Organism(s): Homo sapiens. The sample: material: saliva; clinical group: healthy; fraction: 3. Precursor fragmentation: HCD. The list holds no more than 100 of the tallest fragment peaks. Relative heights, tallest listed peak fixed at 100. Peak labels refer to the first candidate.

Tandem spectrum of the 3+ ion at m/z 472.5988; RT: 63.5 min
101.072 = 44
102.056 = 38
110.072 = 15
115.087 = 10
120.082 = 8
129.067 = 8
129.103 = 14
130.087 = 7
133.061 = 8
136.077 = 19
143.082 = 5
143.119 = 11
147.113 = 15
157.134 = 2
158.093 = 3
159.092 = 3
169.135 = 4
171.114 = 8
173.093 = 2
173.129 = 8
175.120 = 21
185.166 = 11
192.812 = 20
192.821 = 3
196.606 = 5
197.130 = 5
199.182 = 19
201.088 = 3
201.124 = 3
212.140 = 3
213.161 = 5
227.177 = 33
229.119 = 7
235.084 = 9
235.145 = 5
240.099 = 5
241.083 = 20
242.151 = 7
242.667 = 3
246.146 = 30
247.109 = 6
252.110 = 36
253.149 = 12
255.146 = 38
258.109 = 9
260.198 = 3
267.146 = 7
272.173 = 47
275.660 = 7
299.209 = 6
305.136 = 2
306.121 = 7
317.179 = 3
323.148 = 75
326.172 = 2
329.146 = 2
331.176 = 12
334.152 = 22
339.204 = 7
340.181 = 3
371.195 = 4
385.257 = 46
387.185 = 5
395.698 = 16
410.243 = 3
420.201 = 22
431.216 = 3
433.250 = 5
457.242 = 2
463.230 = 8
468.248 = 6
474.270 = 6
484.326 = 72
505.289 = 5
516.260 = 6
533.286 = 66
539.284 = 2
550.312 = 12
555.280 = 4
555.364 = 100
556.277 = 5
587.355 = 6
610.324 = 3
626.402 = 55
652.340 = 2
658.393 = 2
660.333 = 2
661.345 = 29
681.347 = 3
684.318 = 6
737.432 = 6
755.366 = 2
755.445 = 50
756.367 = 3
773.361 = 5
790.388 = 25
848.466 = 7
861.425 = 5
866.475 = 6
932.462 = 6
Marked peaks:
175.120 → y1 +R
272.173 → y2 +P
385.257 → y3 +I
484.326 → y4 +V
242.667 → y4(2+)
555.364 → y5 +A
626.402 → y6 +A
755.445 → y7 +E
252.110 → b2 +NH
323.148 → b3 +A
420.201 → b4 +P
533.286 → b5 +L
267.146 → b5(2+)
661.345 → b6 +Q
331.176 → b6(2+)
790.388 → b7 +E
395.698 → b7(2+)
861.425 → b8 +A
431.216 → b8(2+)
932.462 → b9 +A
158.093 → y1-NH3
255.146 → y2-NH3
737.432 → y7-H2O
866.475 → y8-NH3
433.250 → y8-H2O(2+)
235.084 → b2-NH3
305.136 → b3-H2O
306.121 → b3-NH3
773.361 → b7-NH3
387.185 → b7-NH3(2+)
505.289 → a5
115.087 → internal-AA-CO
143.082 → internal-AA
143.119 → internal-AV-CO
171.114 → internal-AV
173.093 → internal-EA-CO
185.166 → internal-VI-CO
201.088 → internal-EA
213.161 → internal-VI
240.099 → internal-QE-H2O
242.151 → internal-LQ
258.109 → internal-QE
329.146 → internal-QEA
339.204 → internal-PLQ
371.195 → internal-LQE
410.243 → internal-APLQ
468.248 → internal-PLQE
539.284 → internal-PLQEA
610.324 → internal-PLQEAA
101.072 → imm(Q)
102.056 → imm(E)
110.072 → imm(H)
Best match: NHAPLQEAAVIPR, probability 99%
Mods: none | Formula: C62H102N20O18 | Calculated mass: 1414.7681 Da | Precursor error: +4.6 ppm | Matched intensity: 72% | Cleavages seen: 11 of 12 | Protein: Junction plakoglobin (JUP, P14923) | Residues the ladder does not order: N1-H2